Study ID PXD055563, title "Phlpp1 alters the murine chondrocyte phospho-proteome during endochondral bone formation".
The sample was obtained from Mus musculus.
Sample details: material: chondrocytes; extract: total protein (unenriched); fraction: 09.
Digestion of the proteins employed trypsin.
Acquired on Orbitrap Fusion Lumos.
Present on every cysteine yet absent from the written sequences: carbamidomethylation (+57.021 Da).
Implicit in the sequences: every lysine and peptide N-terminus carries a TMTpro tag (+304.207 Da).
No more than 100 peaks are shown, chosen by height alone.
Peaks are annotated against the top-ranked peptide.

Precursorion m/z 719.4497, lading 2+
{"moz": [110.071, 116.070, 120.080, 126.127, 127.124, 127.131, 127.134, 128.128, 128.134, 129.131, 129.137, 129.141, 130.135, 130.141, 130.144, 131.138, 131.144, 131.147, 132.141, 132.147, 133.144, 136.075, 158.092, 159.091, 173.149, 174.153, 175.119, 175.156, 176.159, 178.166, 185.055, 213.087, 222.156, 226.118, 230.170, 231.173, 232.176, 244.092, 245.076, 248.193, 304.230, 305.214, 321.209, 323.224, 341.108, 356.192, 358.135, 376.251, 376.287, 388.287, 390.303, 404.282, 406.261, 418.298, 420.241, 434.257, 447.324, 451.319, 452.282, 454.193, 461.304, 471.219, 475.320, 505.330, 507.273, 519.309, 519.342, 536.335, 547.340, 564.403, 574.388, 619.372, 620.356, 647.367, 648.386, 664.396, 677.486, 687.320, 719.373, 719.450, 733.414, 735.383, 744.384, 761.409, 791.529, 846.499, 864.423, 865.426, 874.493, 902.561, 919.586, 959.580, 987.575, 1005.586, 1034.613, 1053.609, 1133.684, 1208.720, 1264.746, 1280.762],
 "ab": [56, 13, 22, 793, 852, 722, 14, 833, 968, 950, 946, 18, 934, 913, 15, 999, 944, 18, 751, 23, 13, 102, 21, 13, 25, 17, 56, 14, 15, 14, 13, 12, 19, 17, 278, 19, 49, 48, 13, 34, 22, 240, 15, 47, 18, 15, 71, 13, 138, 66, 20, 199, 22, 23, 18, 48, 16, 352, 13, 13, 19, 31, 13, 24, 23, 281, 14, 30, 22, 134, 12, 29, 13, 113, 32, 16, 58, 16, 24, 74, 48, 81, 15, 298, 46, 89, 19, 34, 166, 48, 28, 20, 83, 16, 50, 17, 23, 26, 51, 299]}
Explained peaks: y1+ +K (451.32), y2+ +L (564.40), y3+ +L (677.49), y4+ +N (791.53), y5+ +Q (919.59), y6+ +D (1034.61), b1+ +V (404.28), b2+ +D (519.31), b3+ +Q (647.37), b4+ +N (761.41), b5+ +L (874.49), b6+ +L (987.58), y5-NH3+ (902.56), b4-NH3+ (744.38), a1+ (376.29), a3+ (619.37), a4+ (733.41), a5+ (846.50), a6+ (959.58), precursor++ (719.45), DQ internal (244.09), QNL internal (356.19), DQN internal (358.14), DQNL internal (471.22), intact tag (305.21), tag reporter (126.13), tag reporter (127.12), tag reporter (127.13), tag reporter (127.13), tag reporter (128.13), tag reporter (128.13), tag reporter (129.13), tag reporter (129.14), tag reporter (129.14), tag reporter (130.14), tag reporter (130.14), tag reporter (130.14), tag reporter (131.14), tag reporter (131.14), tag reporter (131.15), tag reporter (132.14), tag reporter (132.15), tag reporter (133.14)
Assignment: VDQNLLK
Confidence: almost certain
Mods: only the fixed ones; Elemental formula: C52[13C]14H114N12[15N]4O18; Protein: Thimet oligopeptidase (Thop1, Q8C1A5); Location: 351-357; Precursor neutral mass: 1436.885 Da; Order not shown by the fragments: none